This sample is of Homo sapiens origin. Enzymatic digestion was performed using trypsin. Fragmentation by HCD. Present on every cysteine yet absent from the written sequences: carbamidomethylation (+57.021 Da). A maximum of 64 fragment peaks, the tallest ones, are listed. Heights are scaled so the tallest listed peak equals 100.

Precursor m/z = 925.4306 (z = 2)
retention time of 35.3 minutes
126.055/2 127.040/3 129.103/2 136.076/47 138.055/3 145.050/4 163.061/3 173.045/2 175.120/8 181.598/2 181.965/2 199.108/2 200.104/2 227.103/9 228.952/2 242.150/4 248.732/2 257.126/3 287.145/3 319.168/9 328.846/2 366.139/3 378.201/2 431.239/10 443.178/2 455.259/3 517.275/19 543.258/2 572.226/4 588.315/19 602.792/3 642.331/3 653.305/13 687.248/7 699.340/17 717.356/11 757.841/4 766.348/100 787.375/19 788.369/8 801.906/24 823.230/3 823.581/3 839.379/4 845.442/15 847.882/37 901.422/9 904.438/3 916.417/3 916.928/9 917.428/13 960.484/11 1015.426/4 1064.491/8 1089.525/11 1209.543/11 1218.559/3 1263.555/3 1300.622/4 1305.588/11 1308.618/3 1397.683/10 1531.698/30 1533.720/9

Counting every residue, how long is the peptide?
Peptide length = 16 residues.

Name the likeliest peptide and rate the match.
[Acetyl]-LYPESEEDKEAPTGSR
Match confidence: very strong

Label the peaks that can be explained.
m/z 136.076: Imm-Y
m/z 175.120: y1
m/z 199.108: int. PT
m/z 227.103: int. PE
m/z 319.168: b2
m/z 443.178: int. PESE
m/z 517.275: y5
m/z 572.226: int. PESEE
m/z 588.315: y6
m/z 653.305: y12(2+)
m/z 687.248: int. PESEED
m/z 699.340: y7-H2O
m/z 717.356: y7
m/z 757.841: b13-NH3(2+)
m/z 766.348: b13(2+)
m/z 839.379: y15-NH3(2+)
m/z 845.442: y8
m/z 847.882: y15(2+)
m/z 916.417: precursor-H2O(2+)
m/z 916.928: precursor-NH3(2+)
m/z 917.428: precursor-NH3(2+) 13C
m/z 960.484: y9
m/z 1089.525: y10
m/z 1218.559: y11
m/z 1305.588: y12
m/z 1531.698: b13